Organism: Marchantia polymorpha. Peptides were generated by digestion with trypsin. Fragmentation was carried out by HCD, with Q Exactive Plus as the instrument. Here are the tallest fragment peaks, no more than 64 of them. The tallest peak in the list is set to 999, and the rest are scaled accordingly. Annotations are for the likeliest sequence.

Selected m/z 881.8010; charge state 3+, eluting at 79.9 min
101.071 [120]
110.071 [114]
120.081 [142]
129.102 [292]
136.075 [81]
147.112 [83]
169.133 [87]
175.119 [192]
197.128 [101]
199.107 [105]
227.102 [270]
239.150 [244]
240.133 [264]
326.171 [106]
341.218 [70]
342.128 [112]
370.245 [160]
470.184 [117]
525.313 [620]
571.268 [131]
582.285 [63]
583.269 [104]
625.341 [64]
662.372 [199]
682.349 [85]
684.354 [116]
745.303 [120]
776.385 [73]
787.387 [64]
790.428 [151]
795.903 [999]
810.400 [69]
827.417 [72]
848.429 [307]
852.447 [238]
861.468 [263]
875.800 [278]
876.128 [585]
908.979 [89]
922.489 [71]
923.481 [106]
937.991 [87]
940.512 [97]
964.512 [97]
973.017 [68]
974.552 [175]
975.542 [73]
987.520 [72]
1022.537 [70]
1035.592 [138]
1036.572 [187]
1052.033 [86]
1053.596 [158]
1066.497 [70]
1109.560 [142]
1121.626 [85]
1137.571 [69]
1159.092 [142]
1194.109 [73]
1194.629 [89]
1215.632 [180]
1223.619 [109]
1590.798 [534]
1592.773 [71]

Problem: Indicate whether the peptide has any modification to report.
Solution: The answer is no.

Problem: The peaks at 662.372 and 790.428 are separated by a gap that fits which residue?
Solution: The residue matching the gap of 128.056 is glutamine (Q), residue mass 128.059.

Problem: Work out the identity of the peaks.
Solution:
175.119: y1 +R
525.313: y5
662.372: y6 +H
790.428: y7 +Q
861.468: y8 +A
974.552: y9 +L
1121.626: y10 +F
625.341: y11^2+ +Q
1590.798: y14 +PED
795.903: y14^2+
852.447: y15^2+ +I
908.979: y16^2+ +L
973.017: y17^2+ +Q
1022.537: y18^2+ +V
1137.571: y20^2+ +DD
1194.109: y21^2+ +I
370.245: b3 +QKI
827.417: b7
940.512: b8 +L
1053.596: b9 +I
787.387: y14-NH3^2+
964.512: y17-NH3^2+
239.150: b2-H2O
240.133: b2-NH3
120.081: b2-H2O^2+
582.285: b5-H2O
583.269: b5-NH3
810.400: b7-NH3
922.489: b8-H2O
923.481: b8-NH3
1035.592: b9-H2O
1036.572: b9-NH3
101.071: a1
875.800: p-H2O^3+
876.128: p-NH3^3+
169.133: internal-PV-CO
197.128: internal-PV
199.107: internal-PE-CO
227.102: internal-PE
341.218: internal-VQL
342.128: internal-PED
470.184: internal-PEDQ
110.071: imm(H)

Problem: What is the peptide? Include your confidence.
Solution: QKIDDVQLIPEDQFLAQHPGPVR
Confidence: 99%

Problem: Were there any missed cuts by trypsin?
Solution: Uncut after K2; total 1.

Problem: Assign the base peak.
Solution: m/z 795.903 is labelled y14^2+, which refers to the last 14 residues (PEDQFLAQHPGPVR), charge 2+.

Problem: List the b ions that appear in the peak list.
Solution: b3, b7, b8 and b9.

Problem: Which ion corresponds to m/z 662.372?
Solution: The peak at m/z 662.372 belongs to y6, i.e. the last 6 residues (HPGPVR), charge 1+.